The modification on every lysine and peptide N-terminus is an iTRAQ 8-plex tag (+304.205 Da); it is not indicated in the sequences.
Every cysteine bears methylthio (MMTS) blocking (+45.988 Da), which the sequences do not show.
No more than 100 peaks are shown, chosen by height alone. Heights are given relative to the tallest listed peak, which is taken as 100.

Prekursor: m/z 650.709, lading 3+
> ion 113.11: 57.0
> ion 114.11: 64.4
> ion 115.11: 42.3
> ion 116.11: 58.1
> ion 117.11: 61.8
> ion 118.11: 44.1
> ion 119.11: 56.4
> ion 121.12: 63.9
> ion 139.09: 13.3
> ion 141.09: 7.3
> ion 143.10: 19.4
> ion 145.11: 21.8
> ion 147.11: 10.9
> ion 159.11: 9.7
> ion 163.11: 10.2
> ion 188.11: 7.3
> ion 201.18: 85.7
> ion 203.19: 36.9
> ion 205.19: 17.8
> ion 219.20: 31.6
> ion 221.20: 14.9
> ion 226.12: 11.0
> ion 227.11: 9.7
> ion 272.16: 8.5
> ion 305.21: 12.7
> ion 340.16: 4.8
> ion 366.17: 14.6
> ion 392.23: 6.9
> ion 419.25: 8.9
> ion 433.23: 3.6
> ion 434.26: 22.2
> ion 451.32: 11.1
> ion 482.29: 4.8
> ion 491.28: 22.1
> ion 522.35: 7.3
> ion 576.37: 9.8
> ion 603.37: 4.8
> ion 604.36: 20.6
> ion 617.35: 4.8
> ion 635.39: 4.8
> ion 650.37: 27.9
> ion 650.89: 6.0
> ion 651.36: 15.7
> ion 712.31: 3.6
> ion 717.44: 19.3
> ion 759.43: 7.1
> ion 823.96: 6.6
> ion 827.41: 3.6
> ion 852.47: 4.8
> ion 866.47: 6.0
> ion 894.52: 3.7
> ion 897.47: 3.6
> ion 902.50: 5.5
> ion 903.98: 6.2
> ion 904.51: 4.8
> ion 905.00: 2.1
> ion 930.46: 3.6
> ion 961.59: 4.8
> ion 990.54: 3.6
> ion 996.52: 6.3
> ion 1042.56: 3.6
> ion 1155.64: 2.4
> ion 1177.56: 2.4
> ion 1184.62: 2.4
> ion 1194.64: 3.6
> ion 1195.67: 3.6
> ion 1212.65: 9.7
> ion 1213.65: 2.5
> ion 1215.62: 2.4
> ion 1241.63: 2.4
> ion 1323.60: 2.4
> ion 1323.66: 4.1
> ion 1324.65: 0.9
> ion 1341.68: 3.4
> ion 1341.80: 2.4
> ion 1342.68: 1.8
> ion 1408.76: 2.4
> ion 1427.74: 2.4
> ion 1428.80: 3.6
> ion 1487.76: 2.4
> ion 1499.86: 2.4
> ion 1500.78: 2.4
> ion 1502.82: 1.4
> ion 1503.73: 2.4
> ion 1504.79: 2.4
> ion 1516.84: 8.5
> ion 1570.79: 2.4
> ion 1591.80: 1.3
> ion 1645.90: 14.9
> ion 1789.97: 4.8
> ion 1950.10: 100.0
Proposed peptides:
1. EGILPERAEEAK: 98%
Mods: only the fixed ones | Matched intensity: 54% | Backbone bonds with an ion: 6 of 11 | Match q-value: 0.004 | Protein: Alpha-endosulfine (ENSA, O43768) | Residues: 25-36 | Precursor neutral mass: 1949.105 Da
Fragment assignments: 113.11 -> reporter | 114.11 -> reporter | 115.11 -> reporter | 116.11 -> reporter | 117.11 -> reporter | 118.11 -> reporter | 119.11 -> reporter | 121.12 -> reporter | 305.21 -> tag ion | 434.26 -> b1 | 451.32 -> y1 | 491.28 -> b2 | 522.35 -> y2 | 576.37 -> a3 | 604.36 -> b3 | 617.35 -> y8^2 | 717.44 -> b4 | 990.54 -> y6-NH3 | 1499.86 -> y11-NH3 | 1516.84 -> y11 | 1950.10 -> prec

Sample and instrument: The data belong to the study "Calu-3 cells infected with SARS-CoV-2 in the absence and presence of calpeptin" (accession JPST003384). Biological source: Homo sapiens. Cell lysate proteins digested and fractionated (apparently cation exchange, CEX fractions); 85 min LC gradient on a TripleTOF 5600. Sample conditions: strain: Calu-3; material: cells. The digest was prepared with trypsin. The peptides were measured on TripleTOF 5600.